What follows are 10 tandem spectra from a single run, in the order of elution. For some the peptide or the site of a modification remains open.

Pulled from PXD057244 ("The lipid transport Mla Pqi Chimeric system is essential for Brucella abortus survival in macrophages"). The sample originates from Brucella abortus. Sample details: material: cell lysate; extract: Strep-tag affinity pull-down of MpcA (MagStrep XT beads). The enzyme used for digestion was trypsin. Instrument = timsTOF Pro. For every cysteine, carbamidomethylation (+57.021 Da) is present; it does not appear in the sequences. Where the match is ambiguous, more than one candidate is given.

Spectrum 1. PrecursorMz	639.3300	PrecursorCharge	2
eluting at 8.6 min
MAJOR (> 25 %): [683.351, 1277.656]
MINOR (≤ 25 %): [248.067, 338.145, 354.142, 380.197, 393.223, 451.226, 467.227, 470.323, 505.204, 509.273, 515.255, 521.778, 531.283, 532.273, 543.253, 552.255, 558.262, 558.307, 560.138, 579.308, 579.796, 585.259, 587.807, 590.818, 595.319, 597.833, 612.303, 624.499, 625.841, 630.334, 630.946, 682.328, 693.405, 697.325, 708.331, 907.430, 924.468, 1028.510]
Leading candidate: unknown

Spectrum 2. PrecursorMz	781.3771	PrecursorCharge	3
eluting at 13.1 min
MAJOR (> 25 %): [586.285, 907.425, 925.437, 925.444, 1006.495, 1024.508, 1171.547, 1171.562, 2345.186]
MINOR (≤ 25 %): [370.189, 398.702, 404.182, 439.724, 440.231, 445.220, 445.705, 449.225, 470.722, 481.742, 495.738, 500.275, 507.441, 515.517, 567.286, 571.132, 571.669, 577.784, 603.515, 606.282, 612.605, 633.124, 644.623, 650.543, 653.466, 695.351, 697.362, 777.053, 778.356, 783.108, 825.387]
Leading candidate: no peptide assigned

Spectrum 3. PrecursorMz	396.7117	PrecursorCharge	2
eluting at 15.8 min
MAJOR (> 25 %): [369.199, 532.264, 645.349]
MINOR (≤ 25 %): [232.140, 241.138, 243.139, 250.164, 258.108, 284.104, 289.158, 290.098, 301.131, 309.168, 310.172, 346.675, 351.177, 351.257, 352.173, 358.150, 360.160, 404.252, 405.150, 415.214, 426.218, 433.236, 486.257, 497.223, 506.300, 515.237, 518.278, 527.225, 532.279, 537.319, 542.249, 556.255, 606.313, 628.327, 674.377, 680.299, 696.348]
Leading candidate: unidentified

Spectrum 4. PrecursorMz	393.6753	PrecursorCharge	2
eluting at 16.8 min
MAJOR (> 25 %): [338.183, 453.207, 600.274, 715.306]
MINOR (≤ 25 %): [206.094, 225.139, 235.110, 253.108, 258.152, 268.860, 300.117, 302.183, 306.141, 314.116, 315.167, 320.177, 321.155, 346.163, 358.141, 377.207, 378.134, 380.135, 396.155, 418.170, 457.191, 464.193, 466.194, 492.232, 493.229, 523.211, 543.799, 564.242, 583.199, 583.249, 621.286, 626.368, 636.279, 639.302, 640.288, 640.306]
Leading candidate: not identified

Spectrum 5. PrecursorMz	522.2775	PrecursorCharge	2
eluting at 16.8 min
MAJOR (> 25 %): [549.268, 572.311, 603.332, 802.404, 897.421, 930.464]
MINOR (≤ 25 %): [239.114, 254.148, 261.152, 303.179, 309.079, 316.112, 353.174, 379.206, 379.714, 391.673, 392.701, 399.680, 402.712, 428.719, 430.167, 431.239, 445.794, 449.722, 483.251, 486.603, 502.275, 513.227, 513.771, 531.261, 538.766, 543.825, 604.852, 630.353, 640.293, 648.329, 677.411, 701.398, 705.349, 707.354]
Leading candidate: IGAPGVGTTDR
Probability correct: 0.90
Annotation:
254.148 PGV internal
353.174 y7++
392.701 y8-H2O++
513.771 parent-NH3++
549.268 y5+
648.329 y6+
705.349 y7+
802.404 y8+
930.464 y10+

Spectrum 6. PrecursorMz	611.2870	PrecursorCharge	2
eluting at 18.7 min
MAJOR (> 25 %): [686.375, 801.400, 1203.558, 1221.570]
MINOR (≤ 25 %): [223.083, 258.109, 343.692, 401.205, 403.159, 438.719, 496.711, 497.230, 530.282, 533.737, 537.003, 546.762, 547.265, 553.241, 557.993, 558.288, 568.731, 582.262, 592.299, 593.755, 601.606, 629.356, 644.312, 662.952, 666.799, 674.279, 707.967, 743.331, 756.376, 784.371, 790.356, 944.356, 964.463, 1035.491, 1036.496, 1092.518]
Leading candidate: not identified

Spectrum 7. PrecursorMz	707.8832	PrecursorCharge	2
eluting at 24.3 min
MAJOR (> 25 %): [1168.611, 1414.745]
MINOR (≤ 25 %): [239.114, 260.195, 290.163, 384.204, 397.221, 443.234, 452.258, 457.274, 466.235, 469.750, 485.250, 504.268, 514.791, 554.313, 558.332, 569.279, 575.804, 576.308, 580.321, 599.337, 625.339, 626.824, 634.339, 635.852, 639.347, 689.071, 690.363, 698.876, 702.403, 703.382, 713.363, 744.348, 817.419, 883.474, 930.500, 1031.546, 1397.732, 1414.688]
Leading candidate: no peptide assigned

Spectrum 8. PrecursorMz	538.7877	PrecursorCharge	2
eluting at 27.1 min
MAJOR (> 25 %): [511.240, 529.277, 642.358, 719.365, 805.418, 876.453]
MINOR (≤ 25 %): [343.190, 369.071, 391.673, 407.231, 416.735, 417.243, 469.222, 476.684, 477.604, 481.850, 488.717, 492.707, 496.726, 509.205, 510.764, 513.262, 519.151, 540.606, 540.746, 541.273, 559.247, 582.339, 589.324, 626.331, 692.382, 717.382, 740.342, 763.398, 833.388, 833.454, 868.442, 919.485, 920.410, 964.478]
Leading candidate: SLAYLPQER
Probability correct: 0.80
Runners-up: another sequence or form - 0.20
Annotation:
529.277 y4+
642.358 y5+
805.418 y6+
876.453 y7+

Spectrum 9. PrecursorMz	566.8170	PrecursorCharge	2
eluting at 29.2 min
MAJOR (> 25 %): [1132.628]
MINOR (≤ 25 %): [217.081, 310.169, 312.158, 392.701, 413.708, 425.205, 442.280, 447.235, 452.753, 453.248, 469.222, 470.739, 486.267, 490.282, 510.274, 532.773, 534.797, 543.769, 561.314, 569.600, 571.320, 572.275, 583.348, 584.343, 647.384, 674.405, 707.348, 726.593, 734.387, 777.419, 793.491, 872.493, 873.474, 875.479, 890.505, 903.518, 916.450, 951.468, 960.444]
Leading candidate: IEPFRPAFR
Probability correct: 0.75
Runners-up: another sequence or form - 0.25
Annotation:
490.282 y4+
510.274 y8++
873.474 y7-NH3+
890.505 y7+
1132.628 parent+

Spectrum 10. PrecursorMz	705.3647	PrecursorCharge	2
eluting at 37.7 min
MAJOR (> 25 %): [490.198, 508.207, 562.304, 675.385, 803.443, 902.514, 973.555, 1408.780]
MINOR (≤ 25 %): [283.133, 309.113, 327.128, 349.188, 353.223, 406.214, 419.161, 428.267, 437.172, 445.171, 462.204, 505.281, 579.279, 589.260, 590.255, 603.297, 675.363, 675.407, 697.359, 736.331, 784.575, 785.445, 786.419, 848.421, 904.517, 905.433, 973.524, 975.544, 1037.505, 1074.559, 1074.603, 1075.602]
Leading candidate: no peptide assigned